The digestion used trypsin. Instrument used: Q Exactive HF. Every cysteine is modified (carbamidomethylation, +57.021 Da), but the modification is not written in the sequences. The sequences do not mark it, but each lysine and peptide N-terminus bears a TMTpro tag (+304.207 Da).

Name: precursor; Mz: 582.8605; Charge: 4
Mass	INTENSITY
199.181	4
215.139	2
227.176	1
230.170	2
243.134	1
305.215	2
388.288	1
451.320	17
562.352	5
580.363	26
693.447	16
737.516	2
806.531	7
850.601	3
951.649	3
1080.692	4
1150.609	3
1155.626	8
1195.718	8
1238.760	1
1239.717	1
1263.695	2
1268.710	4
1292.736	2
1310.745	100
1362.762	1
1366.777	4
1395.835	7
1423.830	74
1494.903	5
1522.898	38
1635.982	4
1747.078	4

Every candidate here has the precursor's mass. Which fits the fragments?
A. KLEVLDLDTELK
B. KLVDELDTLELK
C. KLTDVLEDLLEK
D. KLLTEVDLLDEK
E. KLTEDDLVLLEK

E (KLTEDDLVLLEK). b and y ions matched in the spectrum: 5 for A, 7 for B, 9 for C, 4 for D and 13 for E.

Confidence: very strong, 99%
Explained peaks:
| m/z | ion |
|---|---|
| 199.181 | internal-LL-CO |
| 215.139 | internal-LT |
| 227.176 | internal-LL |
| 243.134 | internal-LE |
| 305.215 | tag ion |
| 451.320 | y1+ |
| 562.352 | y2-H2O+ |
| 580.363 | y2+ |
| 693.447 | y3+ |
| 737.516 | b1+ |
| 806.531 | y4+ |
| 850.601 | b2+ |
| 951.649 | b3+ |
| 1080.692 | b4+ |
| 1195.718 | b5+ |
| 1292.736 | b6-H2O+ |
| 1310.745 | b6+ |
| 1395.835 | a7+ |
| 1423.830 | b7+ |
| 1494.903 | a8+ |
| 1522.898 | b8+ |
| 1635.982 | b9+ |